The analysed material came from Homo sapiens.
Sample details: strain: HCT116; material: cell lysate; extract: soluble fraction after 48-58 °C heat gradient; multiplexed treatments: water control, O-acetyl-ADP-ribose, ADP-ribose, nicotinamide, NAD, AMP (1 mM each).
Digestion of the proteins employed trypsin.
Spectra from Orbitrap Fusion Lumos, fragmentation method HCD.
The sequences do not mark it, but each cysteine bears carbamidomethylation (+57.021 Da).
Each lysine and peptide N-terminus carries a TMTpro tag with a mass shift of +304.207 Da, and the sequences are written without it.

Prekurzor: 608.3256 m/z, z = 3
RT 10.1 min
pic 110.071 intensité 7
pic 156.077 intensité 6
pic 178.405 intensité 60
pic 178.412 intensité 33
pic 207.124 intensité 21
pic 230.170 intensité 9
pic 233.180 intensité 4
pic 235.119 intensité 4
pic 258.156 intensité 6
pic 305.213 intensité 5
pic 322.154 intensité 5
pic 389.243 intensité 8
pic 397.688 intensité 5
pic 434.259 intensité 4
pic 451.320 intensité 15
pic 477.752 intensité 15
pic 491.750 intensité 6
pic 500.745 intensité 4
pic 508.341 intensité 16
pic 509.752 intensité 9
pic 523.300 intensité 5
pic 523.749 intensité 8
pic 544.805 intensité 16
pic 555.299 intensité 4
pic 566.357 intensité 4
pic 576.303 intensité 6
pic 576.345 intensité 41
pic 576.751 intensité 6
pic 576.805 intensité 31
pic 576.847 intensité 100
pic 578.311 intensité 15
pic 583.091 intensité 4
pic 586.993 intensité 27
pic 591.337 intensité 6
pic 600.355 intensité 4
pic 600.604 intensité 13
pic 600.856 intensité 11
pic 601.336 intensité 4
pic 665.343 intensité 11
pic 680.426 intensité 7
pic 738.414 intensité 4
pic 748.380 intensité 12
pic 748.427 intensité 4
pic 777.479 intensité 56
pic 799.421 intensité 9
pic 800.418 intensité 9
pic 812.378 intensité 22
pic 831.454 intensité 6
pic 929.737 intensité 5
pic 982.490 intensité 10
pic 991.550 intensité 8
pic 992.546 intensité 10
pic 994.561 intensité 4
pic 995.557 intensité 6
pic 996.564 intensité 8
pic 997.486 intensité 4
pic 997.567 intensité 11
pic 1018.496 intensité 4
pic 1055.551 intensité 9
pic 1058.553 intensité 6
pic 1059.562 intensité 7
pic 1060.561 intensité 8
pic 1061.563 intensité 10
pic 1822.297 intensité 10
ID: TGN[Deamidated]SM[Oxidation]PHPATGK
Probability correct: 95%
Other contenders: none
Elemental formula: C65[13C]14H129N17[15N]4O25S
Calculated monoisotopic mass: 1821.9540 Da
Precursor mass error: +0.5 ppm
Cleavages seen: 7 of 11
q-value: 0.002
From protein: Treacle protein (TCOF1, Q13428)
Organism: Homo sapiens
Observed mass: 1821.955 Da
Stretches of unproven order: T1-N3, P6-H7, A9-T10
What each peak is: 110.071 Imm-H, 305.213 whole tag, 389.243 y5++, 451.320 y1+, 508.341 y2+, 523.749 b7++, 578.311 b3+, 586.993 prec-CH4SO+++, 665.343 b4+, 680.426 y4+, 748.380 b5-CH4SO+, 777.479 y5+, 812.378 b5+, 982.490 b7-CH4SO+, 994.561 y7-NH3+